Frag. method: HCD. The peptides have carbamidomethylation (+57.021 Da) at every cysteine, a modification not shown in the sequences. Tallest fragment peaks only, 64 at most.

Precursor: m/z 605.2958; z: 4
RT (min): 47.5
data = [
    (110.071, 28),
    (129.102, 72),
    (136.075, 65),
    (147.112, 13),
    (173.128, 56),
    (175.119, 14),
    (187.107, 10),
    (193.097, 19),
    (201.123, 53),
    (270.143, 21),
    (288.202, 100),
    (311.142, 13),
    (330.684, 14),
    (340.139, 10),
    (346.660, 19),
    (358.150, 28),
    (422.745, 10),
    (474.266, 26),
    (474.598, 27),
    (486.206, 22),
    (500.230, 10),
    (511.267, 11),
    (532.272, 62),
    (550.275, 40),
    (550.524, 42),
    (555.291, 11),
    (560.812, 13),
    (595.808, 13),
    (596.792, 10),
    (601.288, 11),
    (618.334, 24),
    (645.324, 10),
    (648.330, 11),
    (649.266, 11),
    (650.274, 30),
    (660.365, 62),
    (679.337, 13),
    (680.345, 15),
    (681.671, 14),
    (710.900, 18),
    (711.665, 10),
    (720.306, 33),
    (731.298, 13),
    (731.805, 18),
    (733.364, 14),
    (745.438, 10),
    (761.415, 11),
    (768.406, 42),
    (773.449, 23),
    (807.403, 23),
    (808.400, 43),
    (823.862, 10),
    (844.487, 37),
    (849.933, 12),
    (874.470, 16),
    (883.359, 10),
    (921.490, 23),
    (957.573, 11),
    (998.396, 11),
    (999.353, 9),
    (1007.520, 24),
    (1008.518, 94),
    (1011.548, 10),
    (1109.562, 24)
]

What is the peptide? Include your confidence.
GYHQYAYDGKDYIALKEDLR [0.99]

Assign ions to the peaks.
175.119 is y1, 288.202 is y2, 532.272 is y4, 660.365 is y5, 330.684 is y5^2, 773.449 is y6, 844.487 is y7, 422.745 is y7^2, 957.573 is y8, 560.812 is y9^2, 618.334 is y10^2, 710.900 is y12^2, 474.266 is y12^3, 768.406 is y13^2, 849.933 is y14^2, 733.364 is y18^3, 550.275 is y18^4, 358.150 is b3, 486.206 is b4, 649.266 is b5, 720.306 is b6, 883.359 is b7, 998.396 is b8, 731.298 is b12^2, 340.139 is b3-H2O, 193.097 is a2, 110.071 is immonium H, 136.075 is immonium Y, 474.598 is y12^3 M+1, 550.524 is y18^4 M+1, 731.805 is b12^2 M+1